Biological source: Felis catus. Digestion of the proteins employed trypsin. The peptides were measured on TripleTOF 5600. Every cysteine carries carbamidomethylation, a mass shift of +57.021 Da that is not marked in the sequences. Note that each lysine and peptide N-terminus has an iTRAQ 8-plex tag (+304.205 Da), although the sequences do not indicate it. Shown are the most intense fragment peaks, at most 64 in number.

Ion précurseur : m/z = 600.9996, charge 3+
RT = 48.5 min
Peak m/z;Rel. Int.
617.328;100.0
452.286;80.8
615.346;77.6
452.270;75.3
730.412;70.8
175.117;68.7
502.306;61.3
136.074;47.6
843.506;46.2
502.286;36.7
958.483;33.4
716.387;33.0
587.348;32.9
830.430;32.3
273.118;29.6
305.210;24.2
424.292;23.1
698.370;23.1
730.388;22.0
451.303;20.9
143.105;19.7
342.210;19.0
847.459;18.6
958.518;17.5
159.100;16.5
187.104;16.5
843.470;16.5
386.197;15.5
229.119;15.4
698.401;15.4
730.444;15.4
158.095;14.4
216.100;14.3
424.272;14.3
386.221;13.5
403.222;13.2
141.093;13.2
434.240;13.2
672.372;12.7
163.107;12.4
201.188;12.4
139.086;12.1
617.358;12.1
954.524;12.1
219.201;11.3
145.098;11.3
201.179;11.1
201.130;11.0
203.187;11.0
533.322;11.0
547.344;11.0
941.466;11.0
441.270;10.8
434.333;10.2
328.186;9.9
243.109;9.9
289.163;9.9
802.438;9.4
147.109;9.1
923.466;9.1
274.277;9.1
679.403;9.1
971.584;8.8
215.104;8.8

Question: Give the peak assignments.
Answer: 175.117: y1 +R, 502.306: y4 +VLD, 617.328: y5 +D, 730.412: y6 +L, 843.506: y7 +L, 452.286: b1 +F, 615.346: b2 +Y, 716.387: b3 +T, 830.430: b4 +N, 958.483: b5 +Q, 158.095: y1-NH3, 273.118: y2-NH3, 386.197: y3-NH3, 954.524: y8-NH3, 698.370: b3-H2O, 941.466: b5-NH3, 424.292: a1, 587.348: a2, 802.438: a4, 215.104: int. DV, 216.100: int. TN, 229.119: int. LD, 243.109: int. NQ, 328.186: int. LDV, 441.270: int. LLDV, 136.074: Y immonium

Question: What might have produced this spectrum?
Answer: FYTNQLLDVLDR
P(correct): 99%

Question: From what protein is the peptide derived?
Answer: IRF tryptophan pentad repeat domain-containing protein (IRF5, A0ABI7X3H8), residues 327 to 338.

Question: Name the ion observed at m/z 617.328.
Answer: The identity of the m/z 617.328 peak is y5: the last 5 residues (DVLDR), charge 1+.

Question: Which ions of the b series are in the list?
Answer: b1, b2, b3, b4 and b5.

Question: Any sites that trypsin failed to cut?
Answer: No site was missed.